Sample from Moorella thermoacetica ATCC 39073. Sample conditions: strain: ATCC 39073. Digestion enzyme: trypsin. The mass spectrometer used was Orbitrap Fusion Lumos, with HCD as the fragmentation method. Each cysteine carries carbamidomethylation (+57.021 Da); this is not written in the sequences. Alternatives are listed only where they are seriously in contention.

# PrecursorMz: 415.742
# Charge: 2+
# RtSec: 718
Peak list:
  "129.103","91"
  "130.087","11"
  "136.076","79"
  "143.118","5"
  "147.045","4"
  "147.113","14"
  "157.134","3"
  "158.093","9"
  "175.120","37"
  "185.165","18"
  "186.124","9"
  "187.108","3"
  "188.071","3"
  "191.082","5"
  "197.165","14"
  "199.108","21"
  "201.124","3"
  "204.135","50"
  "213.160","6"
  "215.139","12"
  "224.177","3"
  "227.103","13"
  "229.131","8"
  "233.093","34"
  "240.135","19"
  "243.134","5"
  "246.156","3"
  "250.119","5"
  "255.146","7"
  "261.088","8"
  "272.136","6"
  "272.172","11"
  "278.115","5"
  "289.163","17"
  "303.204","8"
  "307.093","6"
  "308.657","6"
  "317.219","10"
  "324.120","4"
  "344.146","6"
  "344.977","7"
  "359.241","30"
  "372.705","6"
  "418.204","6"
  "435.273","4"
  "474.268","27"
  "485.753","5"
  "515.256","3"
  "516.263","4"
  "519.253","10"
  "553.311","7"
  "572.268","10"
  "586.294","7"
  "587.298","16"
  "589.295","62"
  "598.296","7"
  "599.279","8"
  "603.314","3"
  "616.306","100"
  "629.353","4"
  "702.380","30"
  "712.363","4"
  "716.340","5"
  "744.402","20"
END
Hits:
1) KIDDIAR (99%)
Modifications: none; Molecular formula: C35H63N11O12; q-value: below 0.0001; Measured neutral mass: 829.469 Da
Peak assignments:
mz,ion
175.120,y1
246.156,y2
359.241,y3
474.268,y4
589.295,y5
702.380,y6
158.093,y1-NH3
229.131,y2-NH3
572.268,y5-NH3
224.177,b2-H2O
344.146,int(IDD)
Looks chimeric with: YNPEKPTENR (3+, m/z 416.54): b2 278.115, y2 289.163, y3 418.204, y4 519.253, y5 616.306, y6 744.402